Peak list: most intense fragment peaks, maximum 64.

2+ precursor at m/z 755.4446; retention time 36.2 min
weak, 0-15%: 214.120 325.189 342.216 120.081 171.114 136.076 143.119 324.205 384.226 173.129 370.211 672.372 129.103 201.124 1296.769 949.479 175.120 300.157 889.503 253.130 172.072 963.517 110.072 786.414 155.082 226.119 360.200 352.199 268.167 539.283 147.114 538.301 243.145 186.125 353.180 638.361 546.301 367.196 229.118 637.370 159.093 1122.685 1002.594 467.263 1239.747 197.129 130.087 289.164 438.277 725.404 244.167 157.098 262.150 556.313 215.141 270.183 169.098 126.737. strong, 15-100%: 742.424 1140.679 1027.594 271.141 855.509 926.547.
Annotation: y1 +R (175.120) | y3 +GG (289.164) | y4 +A (360.200) | y6 +SV (546.301) | y8 +PV (742.424) | y9 +L (855.509) | y10 +A (926.547) | y11 +T (1027.594) | y12 +L (1140.679) | y13 +V (1239.747) | y14 +G (1296.769) | b2 +VN (214.120) | b3 +G (271.141) | b4 +V (370.211) | y8-NH3 (725.404) | b3-H2O (253.130) | b4-H2O (352.199) | b4-NH3 (353.180) | b7-H2O (637.370) | a2 (186.125) | a3 (243.145) | a4 (342.216) | internal-GV-CO (129.103) | internal-VA-CO (143.119) | internal-GV (157.098) | internal-VA (171.114) | internal-NG (172.072) | internal-PV (197.129) | internal-LT (215.141) | internal-GVL (270.183) | internal-NGVL (384.226)
Proposed peptides:
1. VNGVLTALPVSVAGGR, 0.99
Precursor mass error: +4.7 ppm
Explained intensity: 74%
Cleavages seen: 11 of 15
Protein match: Fc gamma binding protein (FCGBP, A0A3Q2I7S8)
Taxon: Equus caballus

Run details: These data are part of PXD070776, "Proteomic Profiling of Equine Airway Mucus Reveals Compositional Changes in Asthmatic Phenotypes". The sample is from Equus caballus. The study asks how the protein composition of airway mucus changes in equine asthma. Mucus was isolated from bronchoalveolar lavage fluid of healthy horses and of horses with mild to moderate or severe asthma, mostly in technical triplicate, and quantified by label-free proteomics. Sample details: material: airway mucus from bronchoalveolar lavage fluid; extract: Alcian Blue precipitated mucus pellet, FASP tryptic digest. The proteins had been digested by trypsin. Mass spectrometer Q Exactive HF, fragmentation HCD.